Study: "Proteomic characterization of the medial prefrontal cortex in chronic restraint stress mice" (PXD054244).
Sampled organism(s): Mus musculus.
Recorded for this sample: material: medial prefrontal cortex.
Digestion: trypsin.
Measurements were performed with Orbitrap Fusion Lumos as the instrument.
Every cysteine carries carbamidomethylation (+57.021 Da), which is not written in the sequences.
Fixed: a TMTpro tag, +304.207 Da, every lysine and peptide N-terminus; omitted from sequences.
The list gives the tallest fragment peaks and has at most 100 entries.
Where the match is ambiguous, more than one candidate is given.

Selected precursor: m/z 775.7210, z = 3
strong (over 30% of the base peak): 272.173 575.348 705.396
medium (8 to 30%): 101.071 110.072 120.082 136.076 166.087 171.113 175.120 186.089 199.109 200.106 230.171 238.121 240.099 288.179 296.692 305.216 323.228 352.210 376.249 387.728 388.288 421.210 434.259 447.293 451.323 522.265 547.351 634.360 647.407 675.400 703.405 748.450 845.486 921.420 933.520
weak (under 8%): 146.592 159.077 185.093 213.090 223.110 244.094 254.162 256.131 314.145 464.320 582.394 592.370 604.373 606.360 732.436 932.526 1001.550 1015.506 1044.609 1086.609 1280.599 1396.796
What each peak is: [(575.348, "b3"), (447.293, "b2"), (376.249, "b1"), (703.405, "b4"), (421.210, "y4"), (101.071, "immonium Q"), (305.216, "tag ion"), (120.082, "immonium F"), (522.265, "y5"), (845.486, "b6"), (166.087, "y1"), (238.121, "internal PTG-H2O"), (547.351, "a3"), (1001.550, "b8-H2O"), (223.110, "y2"), (256.131, "internal PTG"), (932.526, "b7")]
Suggested sequence: AAQQAASSSGQGQQAQTPTGF
Confidence: 0.99
Could also be: none in contention
Mods: only the fixed ones | Formula: C90[13C]7H154N28[15N]2O36 | Mass error: +4.0 ppm | Backbone bonds with an ion: 10 of 20